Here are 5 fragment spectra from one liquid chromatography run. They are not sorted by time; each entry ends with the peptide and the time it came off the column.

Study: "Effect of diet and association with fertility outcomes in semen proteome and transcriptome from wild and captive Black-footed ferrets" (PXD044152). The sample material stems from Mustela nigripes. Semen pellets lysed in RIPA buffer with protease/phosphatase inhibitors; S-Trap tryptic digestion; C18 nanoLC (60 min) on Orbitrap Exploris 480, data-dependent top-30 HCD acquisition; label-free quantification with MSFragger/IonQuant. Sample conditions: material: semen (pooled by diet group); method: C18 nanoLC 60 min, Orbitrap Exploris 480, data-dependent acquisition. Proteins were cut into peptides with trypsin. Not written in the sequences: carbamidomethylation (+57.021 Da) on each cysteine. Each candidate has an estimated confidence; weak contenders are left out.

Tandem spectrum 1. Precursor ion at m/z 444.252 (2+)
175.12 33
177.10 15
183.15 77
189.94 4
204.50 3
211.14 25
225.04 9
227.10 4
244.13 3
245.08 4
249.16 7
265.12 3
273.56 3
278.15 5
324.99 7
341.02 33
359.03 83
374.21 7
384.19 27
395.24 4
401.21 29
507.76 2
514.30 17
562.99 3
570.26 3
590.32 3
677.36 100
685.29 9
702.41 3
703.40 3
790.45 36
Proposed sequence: PIYIPER
How sure: firm, 99%
Competing matches: nothing close
Ions assigned: 677.36 is y5, 183.15 is a2, 790.45 is y6, 175.12 is y1, 401.21 is y3, 384.19 is y3-NH3, 211.14 is b2, 514.30 is y4, 374.21 is b3, 227.10 is int. PE
RT (min): 17.9

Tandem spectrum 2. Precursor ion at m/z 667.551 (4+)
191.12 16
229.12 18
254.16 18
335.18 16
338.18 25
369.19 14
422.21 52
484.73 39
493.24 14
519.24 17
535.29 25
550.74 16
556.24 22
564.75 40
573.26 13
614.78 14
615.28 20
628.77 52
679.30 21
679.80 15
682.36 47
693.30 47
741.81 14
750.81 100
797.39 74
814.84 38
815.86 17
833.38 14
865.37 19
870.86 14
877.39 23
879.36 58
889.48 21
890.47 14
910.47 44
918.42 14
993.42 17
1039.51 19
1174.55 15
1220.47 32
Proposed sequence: RPDRGEEQCQEN[Deamidated]QELDFISGMK
How sure: firm, 98%
Competing matches: nothing close
Ions assigned: 750.81 is b12(2+), 797.39 is y7, 879.36 is b14(2+), 422.21 is y4, 628.77 is b10(2+), 682.36 is y6, 693.30 is b11(2+), 910.47 is y8, 564.75 is b9(2+), 484.73 is b8(2+), 814.84 is b13(2+), 535.29 is y5, 1039.51 is y9, 254.16 is b2, 229.12 is int. LD, 993.42 is b16(2+), 335.18 is y3, 741.81 is b12-H2O(2+), 369.19 is b3, 870.86 is b14-NH3(2+)
RT (min): 28.8

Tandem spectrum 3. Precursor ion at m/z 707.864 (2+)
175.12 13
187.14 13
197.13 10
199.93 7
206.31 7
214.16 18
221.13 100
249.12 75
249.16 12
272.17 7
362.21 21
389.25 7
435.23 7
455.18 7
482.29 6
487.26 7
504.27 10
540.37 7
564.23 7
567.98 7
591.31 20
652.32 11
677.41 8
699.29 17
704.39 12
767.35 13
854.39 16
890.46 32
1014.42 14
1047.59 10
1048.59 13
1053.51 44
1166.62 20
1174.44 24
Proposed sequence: TFLYGELSN[Deamidated]KNK
How sure: good, 90%
Competing matches: nothing close
Ions assigned: 221.13 is a2, 249.12 is b2, 1053.51 is y9, 890.46 is y8, 362.21 is b3, 591.31 is y5, 704.39 is y6, 504.27 is y4, 389.25 is y3
RT (min): 21.0

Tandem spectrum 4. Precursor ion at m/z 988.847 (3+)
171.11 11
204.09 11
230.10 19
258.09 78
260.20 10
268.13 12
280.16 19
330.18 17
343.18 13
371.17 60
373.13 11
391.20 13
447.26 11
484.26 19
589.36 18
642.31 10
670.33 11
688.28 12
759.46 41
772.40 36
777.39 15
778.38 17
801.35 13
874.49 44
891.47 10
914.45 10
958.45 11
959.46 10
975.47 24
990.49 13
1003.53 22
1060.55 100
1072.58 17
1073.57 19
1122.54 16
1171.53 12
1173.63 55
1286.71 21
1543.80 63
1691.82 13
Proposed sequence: GLYGINEEVFLSVPCILGEN[Deamidated]GITDLIK
How sure: firm, 99%
Competing matches: nothing close
Ions assigned: 1060.55 is y10, 258.09 is int. PC, 1543.80 is y14, 371.17 is int. PCI, 1173.63 is y11, 874.49 is y8, 759.46 is y7, 772.40 is y14(2+), 975.47 is b9, 1003.53 is y9, 1286.71 is y12, 230.10 is int. PC-CO, 589.36 is y5, 1122.54 is b10, 391.20 is b4, 958.45 is b9-NH3, 447.26 is int. LYGI, 171.11 is b2, 373.13 is int. NEE, 260.20 is y2
RT (min): 50.9

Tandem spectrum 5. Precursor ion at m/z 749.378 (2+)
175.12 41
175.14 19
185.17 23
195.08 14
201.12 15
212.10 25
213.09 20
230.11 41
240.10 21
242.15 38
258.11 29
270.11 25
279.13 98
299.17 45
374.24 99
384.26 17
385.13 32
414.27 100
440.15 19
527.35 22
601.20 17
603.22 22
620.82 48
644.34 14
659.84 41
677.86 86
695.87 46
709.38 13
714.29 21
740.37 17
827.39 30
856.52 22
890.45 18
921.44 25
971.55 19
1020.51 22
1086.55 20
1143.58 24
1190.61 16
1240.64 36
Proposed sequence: QEPGDN[Deamidated]SEILPGLK
How sure: firm, 98%
Competing matches: nothing close
Ions assigned: 414.27 is y4, 620.82 is y12(2+), 230.11 is a2, 1240.64 is y12, 385.13 is int. PGDN[Deamidated], 258.11 is b2, 270.11 is int. PGD, 1143.58 is y11, 856.52 is y8, 527.35 is y5, 240.10 is b2-H2O, 1086.55 is y10, 971.55 is y9, 740.37 is prec-H2O(2+)
RT (min): 29.9